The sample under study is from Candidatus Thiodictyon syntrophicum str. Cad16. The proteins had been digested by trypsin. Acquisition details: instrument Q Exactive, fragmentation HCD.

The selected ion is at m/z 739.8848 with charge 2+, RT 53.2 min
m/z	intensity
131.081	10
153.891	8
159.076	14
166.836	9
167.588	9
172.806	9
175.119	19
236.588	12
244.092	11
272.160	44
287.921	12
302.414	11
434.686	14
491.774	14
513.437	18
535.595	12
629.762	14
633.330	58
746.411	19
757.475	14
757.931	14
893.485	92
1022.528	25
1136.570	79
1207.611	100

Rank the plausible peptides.
SAIANEFIQQTTR
Confidence in the match: 99%

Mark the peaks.
- y1, 175.119
- y5, 633.330
- y6, 746.411
- y7, 893.485
- y8, 1022.528
- y9, 1136.570
- y10, 1207.611
- b2, 159.076
- b3, 272.160
- a2, 131.081
- internal-NE, 244.092

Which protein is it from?
Phosphomethylpyrimidine synthase (thiC, A0A2K8U7H0), residues 2 to 14.